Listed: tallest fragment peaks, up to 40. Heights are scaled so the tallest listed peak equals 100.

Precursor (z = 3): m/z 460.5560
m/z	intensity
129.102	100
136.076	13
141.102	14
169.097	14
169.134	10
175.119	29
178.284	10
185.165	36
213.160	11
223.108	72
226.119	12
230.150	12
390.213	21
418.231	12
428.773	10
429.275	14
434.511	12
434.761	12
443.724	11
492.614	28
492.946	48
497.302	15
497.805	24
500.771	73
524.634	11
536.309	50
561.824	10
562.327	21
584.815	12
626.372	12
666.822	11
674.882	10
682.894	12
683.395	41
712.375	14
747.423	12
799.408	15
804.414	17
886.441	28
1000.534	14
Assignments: 136.08 = immonium Y, 175.12 = y1, 223.11 = a2, 443.72 = y8^2, 712.38 = y6, 799.41 = y7, 886.44 = y8
Interpretation: SYGSVSSGETLHR
Probability: 90%
Modifications: none
Molecular formula: C57H90N18O22
Calculated monoisotopic mass: 1378.6477 Da
Precursor mass error: -1.1 ppm
Cleavages seen: 4 of 12
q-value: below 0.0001
Order not shown by the fragments: S1-V5, G8-H12

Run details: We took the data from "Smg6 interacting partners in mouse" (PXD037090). The sample was prepared from Mus musculus. Conditions of this sample: material: chromatoid body from testis; genotype: control (Smg6 floxed, Ngn3-Cre negative); extract: DDX4 immunoprecipitation (chromatoid body isolation). Cleavage enzyme: trypsin. The mass spectrometer used was LTQ Orbitrap Elite, with HCD as the fragmentation method.